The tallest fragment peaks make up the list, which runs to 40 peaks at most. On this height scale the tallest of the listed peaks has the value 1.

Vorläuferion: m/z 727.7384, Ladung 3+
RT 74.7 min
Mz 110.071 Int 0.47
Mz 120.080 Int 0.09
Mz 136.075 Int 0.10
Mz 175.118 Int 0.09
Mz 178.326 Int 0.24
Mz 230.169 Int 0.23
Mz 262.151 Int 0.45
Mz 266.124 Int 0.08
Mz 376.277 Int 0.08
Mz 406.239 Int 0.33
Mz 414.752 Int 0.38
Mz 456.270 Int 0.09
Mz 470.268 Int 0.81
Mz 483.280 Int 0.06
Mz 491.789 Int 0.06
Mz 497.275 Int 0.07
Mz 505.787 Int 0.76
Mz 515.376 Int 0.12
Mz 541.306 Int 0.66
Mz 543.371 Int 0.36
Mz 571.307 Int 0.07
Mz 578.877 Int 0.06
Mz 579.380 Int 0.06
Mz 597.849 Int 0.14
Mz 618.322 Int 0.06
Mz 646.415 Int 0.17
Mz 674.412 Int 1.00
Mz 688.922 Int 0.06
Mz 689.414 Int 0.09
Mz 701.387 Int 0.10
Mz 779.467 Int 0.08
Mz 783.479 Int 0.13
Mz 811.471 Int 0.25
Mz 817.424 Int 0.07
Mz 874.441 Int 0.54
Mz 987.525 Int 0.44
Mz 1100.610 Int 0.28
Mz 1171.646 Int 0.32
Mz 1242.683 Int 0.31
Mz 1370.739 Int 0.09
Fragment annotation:
175.118 → y_1
262.151 → y_2
618.322 → y_5
817.424 → y_7
874.441 → y_8
987.525 → y_9
1100.610 → y_10
1171.646 → y_11
1242.683 → y_12
1370.739 → y_13
543.371 → b_2
674.412 → b_3
811.471 → b_4
406.239 → b_4 2+
470.268 → b_5 2+
505.787 → b_6 2+
541.306 → b_7 2+
597.849 → b_8 2+
497.275 → b_6-NH3 2+
515.376 → a_2
646.415 → a_3
783.479 → a_4
266.124 → internal HQ
110.071 → imm(H)
230.169 → intact tag
ID: (tmt)-K(lac)LMHQAALLGQALQDSR
Confidence: 75%
Observed mass: 2180.193 Da

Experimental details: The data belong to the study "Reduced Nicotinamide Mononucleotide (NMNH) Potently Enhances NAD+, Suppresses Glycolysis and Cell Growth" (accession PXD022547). Biological source: Homo sapiens. Protease for the digest: trypsin. Fragment spectra were generated by HCD and measured on Orbitrap Fusion Lumos.